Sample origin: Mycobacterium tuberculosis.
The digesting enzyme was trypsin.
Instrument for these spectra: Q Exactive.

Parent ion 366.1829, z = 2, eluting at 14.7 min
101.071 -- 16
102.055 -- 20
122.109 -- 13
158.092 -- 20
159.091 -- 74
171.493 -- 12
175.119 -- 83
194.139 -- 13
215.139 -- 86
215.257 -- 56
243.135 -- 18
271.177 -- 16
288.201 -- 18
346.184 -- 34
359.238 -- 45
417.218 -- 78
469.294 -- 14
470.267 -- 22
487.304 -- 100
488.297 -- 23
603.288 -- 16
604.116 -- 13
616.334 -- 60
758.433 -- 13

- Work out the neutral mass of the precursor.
  Multiplying (m/z − 1.00728) by 2 gives a neutral mass of 730.351 Da.

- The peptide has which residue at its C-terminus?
  Arginine, written R.

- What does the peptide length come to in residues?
  A total of 7 residues.

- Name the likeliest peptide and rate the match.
  AGWAGNR
Assignment confidence: probable, 95%

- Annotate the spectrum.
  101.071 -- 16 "a2"
102.055 -- 20 "unknown"
122.109 -- 13 "unknown"
158.092 -- 20 "y1-NH3"
159.091 -- 74 "immonium W"
171.493 -- 12 "unknown"
175.119 -- 83 "y1"
194.139 -- 13 "unknown"
215.139 -- 86 "unknown"
215.257 -- 56 "unknown"
243.135 -- 18 "unknown"
271.177 -- 16 "unknown"
288.201 -- 18 "unknown"
346.184 -- 34 "y3"
359.238 -- 45 "unknown"
417.218 -- 78 "y4"
469.294 -- 14 "unknown"
470.267 -- 22 "unknown"
487.304 -- 100 "unknown"
488.297 -- 23 "unknown"
603.288 -- 16 "y5"
604.116 -- 13 "unknown"
616.334 -- 60 "unknown"
758.433 -- 13 "unknown"

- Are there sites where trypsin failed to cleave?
  Missed cleavages: none.

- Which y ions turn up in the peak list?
  y1, y3, y4 and y5.